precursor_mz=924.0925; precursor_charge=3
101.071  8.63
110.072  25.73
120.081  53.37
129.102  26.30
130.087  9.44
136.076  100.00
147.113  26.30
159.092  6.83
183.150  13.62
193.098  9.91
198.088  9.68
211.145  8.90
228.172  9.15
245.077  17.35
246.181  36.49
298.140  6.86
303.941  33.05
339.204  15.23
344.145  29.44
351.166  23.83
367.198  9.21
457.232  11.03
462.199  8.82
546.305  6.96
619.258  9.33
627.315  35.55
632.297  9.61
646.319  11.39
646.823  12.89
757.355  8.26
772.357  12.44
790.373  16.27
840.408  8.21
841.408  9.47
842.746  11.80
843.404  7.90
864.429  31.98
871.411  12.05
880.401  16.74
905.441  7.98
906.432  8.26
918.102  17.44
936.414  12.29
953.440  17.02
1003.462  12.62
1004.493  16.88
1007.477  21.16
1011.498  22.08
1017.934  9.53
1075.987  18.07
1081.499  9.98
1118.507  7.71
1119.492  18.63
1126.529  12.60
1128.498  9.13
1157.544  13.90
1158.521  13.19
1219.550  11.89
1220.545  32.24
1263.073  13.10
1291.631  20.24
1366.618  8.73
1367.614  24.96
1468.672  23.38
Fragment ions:
147.113 → y1 +K
246.181 → y2 +V
864.429 → y8
1011.498 → y9 +F
1126.529 → y10 +D
632.297 → y11^2 +H
1007.477 → y18^2
1075.987 → y19^2 +H
1157.544 → y20^2 +Y
842.746 → y22^3 +VL
245.077 → b2 +ED
344.145 → b3 +V
457.232 → b4 +L
757.355 → b6 +YH
880.401 → b15^2
1263.073 → b22^2
129.102 → y1-H2O
130.087 → y1-NH3
228.172 → y2-H2O
918.102 → parent-H2O^3
619.258 → int. PAMFGD
110.072 → imm(H)
120.081 → imm(F)
136.076 → imm(Y)
Best hit: EDVLYHFNLSTSTHDFPAMFGDVK
Conf.: probable
Chemical formula: C126H180N30O39S
Protein: Uridine phosphorylase 1 (Upp1, P52624)
Protein positions: 32-55
Taxon: Mus musculus
Neutral mass: 2769.256 Da
Order taken from the database: E1-D2, F7-T13, P17-D22
Likely interfering peptide: ASGYTFTDYYMNWVK [z=2] - y4 546.305, y6 840.408, y8 1118.507, y9 1219.550, y10 1366.618

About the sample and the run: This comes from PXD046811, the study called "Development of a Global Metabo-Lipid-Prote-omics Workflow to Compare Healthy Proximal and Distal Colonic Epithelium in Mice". The sample originates from Mus musculus. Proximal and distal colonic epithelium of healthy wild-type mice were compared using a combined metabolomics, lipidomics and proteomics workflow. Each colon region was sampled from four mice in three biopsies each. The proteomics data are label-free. The sample: genotype: wild type; health: healthy. The protein sample was treated with trypsin for digestion. Data were collected with HCD fragmentation on Q Exactive HF-X.